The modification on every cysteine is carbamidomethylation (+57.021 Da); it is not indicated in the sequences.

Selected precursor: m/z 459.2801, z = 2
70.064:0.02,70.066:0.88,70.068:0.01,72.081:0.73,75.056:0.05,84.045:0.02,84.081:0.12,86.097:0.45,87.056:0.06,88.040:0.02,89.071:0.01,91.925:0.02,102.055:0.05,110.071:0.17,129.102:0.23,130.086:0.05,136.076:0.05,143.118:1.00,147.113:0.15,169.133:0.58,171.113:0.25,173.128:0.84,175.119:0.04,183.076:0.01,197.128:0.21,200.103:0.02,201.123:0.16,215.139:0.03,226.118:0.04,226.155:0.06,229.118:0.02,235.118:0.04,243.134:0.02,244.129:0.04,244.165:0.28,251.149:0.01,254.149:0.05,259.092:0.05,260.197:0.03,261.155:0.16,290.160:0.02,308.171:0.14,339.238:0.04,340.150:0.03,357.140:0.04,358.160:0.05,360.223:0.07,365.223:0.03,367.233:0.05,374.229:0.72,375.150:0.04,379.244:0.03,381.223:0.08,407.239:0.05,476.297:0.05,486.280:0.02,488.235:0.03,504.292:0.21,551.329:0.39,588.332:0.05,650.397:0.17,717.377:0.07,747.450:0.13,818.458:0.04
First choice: GIPVGIHPK [99%]
Calculated mass: 916.5494 Da | Explained intensity: 76% | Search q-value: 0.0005 | Measured neutral mass: 916.546 Da | Order not fixed by the main ion series: G1-I2, G5-I6
Peak assignments: 70.066 imm. P, 72.081 imm. V, 84.081 imm. K-NH3, 86.097 imm. L/I, 110.071 imm. H, 129.102 y1-H2O, 130.086 y1-NH3, 143.118 a2, 147.113 y1, 169.133 int(PV-CO), 171.113 b2, 197.128 int(PV), 226.155 y2-H2O, 235.118 int(HP), 244.165 y2, 251.149 int(IH), 254.149 int(PVG), 308.171 int(GIH), 339.238 a4, 367.233 b4, 374.229 y7++, 381.223 y3, 407.239 int(VGIH), 476.297 y4-H2O, 504.292 int(PVGIH), 551.329 y5, 650.397 y6, 747.450 y7

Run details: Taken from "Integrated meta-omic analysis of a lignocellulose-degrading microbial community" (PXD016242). Proteolysis was carried out with trypsin. Spectra were recorded on Q Exactive using HCD fragmentation.